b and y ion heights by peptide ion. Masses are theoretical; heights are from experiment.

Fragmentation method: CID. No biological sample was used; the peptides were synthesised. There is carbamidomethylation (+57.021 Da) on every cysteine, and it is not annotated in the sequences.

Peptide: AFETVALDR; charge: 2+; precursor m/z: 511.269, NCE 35
175.12 <2.0%> (y1),
219.11 <19.0%> (b2),
290.15 <16.0%> (y2),
348.16 <12.0%> (b3),
402.22 <6.0%> (y7(2+)),
403.23 <25.0%> (y3),
449.20 <13.0%> (b4),
474.27 <100.0%> (y4),
475.75 <18.0%> (y8(2+)),
548.27 <47.0%> (b5),
573.34 <19.0%> (y5),
619.31 <15.0%> (b6),
674.38 <34.0%> (y6),
732.39 <12.0%> (b7),
803.43 <48.0%> (y7),
847.42 <2.0%> (b8)

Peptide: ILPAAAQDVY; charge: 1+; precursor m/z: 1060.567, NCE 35
466.30 <2.0%> (b5),
524.24 <2.0%> (y4),
537.34 <5.0%> (b6),
595.27 <2.0%> (y5),
665.40 <7.0%> (b7),
666.31 <3.0%> (y6),
780.43 <12.0%> (b8),
834.40 <62.0%> (y8),
879.49 <100.0%> (b9)

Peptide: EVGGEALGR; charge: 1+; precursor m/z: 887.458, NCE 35
286.14 <2.0%> (b3),
343.16 <4.0%> (b4),
345.22 <3.0%> (y3),
416.26 <38.0%> (y4),
472.20 <1.0%> (b5),
543.24 <5.0%> (b6),
545.30 <2.0%> (y5),
602.33 <5.0%> (y6),
656.33 <4.0%> (b7),
659.35 <16.0%> (y7),
713.35 <5.0%> (b8),
758.42 <100.0%> (y8)

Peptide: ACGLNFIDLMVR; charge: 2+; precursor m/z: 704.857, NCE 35
232.08 <8.0%> (b2),
274.19 <10.0%> (y2),
289.10 <15.0%> (b3),
373.72 <6.0%> (y6(2+)),
402.18 <13.0%> (b4),
405.23 <29.0%> (y3),
447.25 <1.0%> (y7(2+)),
504.27 <4.0%> (y8(2+)),
516.22 <17.0%> (b5),
518.31 <28.0%> (y4),
560.81 <2.0%> (y9(2+)),
589.32 <5.0%> (y10(2+)),
633.34 <74.0%> (y5),
663.29 <24.0%> (b6),
669.34 <31.0%> (y11(2+)),
746.42 <90.0%> (y6),
776.38 <15.0%> (b7),
891.40 <15.0%> (b8),
893.49 <59.0%> (y7),
1004.49 <12.0%> (b9),
1007.53 <100.0%> (y8),
1120.62 <13.0%> (y9),
1135.53 <10.0%> (b10),
1177.64 <69.0%> (y10),
1234.60 <8.0%> (b11)

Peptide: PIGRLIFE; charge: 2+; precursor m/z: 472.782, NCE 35
148.06 <10.0%> (y1),
211.14 <15.0%> (b2),
269.18 <2.0%> (b5(2+)),
295.13 <61.0%> (y2),
325.72 <14.0%> (b6(2+)),
399.26 <44.0%> (b7(2+)),
408.21 <5.0%> (y3),
424.27 <7.0%> (b4),
537.35 <7.0%> (b5),
650.43 <81.0%> (b6),
734.42 <100.0%> (y6),
797.50 <29.0%> (b7),
847.50 <15.0%> (y7)

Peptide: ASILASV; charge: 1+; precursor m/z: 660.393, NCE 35
205.12 <1.0%> (y2),
272.16 <13.0%> (b3),
385.24 <25.0%> (b4),
389.24 <11.0%> (y4),
456.28 <100.0%> (b5),
502.32 <8.0%> (y5),
543.31 <91.0%> (b6)

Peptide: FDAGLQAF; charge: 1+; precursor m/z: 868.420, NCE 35
334.14 <2.0%> (b3),
365.18 <11.0%> (y3),
391.16 <3.0%> (b4),
478.27 <2.0%> (y4),
504.25 <14.0%> (b5),
535.29 <2.0%> (y5),
606.32 <12.0%> (y6),
632.30 <52.0%> (b6),
703.34 <100.0%> (b7),
721.35 <2.0%> (y7)

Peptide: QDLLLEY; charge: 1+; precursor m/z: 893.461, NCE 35
311.12 <2.0%> (y2),
357.18 <5.0%> (b3),
424.21 <3.0%> (y3),
470.26 <9.0%> (b4),
537.29 <8.0%> (y4),
583.34 <56.0%> (b5),
650.38 <4.0%> (y5),
712.39 <100.0%> (b6)

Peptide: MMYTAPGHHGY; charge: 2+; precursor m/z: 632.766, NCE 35
263.09 <13.0%> (b2),
334.15 <2.0%> (y6(2+)),
369.67 <2.0%> (y7(2+)),
376.16 <4.0%> (y3),
420.19 <1.0%> (y8(2+)),
426.15 <10.0%> (b3),
501.73 <34.0%> (y9(2+)),
513.22 <5.0%> (y4),
527.20 <8.0%> (b4),
542.23 <11.0%> (b10(2+)),
567.25 <10.0%> (y10(2+)),
570.24 <8.0%> (y5),
598.24 <16.0%> (b5),
667.29 <100.0%> (y6),
738.33 <28.0%> (y7),
839.38 <27.0%> (y8),
889.37 <2.0%> (b8),
1002.44 <26.0%> (y9),
1026.43 <1.0%> (b9),
1083.45 <2.0%> (b10),
1133.48 <2.0%> (y10)

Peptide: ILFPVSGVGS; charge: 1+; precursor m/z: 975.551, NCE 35
374.24 <1.0%> (b3),
406.19 <3.0%> (y5),
471.30 <1.0%> (b4),
505.26 <1.0%> (y6),
570.36 <13.0%> (b5),
602.31 <93.0%> (y7),
657.40 <12.0%> (b6),
714.42 <16.0%> (b7),
749.38 <51.0%> (y8),
813.49 <100.0%> (b8),
862.47 <1.0%> (y9),
870.51 <35.0%> (b9)